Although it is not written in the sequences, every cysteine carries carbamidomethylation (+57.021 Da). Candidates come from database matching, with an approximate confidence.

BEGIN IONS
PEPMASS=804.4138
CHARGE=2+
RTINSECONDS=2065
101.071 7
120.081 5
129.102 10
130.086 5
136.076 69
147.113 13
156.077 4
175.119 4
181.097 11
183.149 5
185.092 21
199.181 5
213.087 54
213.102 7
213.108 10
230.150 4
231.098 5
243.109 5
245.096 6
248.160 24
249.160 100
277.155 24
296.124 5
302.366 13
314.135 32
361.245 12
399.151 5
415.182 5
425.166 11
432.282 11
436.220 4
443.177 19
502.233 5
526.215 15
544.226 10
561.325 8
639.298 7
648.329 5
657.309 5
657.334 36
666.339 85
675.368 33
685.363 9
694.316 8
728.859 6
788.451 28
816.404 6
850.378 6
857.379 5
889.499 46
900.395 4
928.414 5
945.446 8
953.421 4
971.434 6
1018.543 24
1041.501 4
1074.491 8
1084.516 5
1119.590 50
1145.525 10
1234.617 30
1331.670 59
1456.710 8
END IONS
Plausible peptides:
1) YLPDTETINEALTK, 0.99
Elemental formula: C71H114N16O26
Calculated monoisotopic mass: 1606.8090 Da
Mass error: +2.5 ppm
Share of listed intensity explained: 77%
Bond coverage: 12 of 13
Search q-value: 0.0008
Protein match: Lpg0081 family Dot/Icm T4SS effector (JBJ86_11830, A0AAN5T1D1)
Location: 58-71
Neutral mass: 1606.813 Da
Order taken from the database: Y1-L2
Identified fragments: y1-H2O at 129.102, y1-NH3 at 130.086, immonium Y at 136.076, y1 at 147.113, int. PD-CO at 185.092, int. PD at 213.087, y2-H2O at 230.150, int. TE at 231.098, y2 at 248.160, a2 at 249.160, b2 at 277.155, int. PDT-H2O at 296.124, int. PDT at 314.135, y3 at 361.245, y4 at 432.282, int. PDTE at 443.177, int. PDTET at 544.226, y5 at 561.325, int. PDTETI at 657.309, y12-H2O^2 at 657.334, y12^2 at 666.339, y6 at 675.368, y7 at 788.451, y8 at 889.499, y9 at 1018.543, y10 at 1119.590, y11 at 1234.617, y12 at 1331.670

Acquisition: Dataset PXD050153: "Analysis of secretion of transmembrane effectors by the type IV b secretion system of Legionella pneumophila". Derived from Legionella pneumophila. Digest: trypsin. The measurements used Q Exactive as the mass spectrometer and HCD for fragmentation.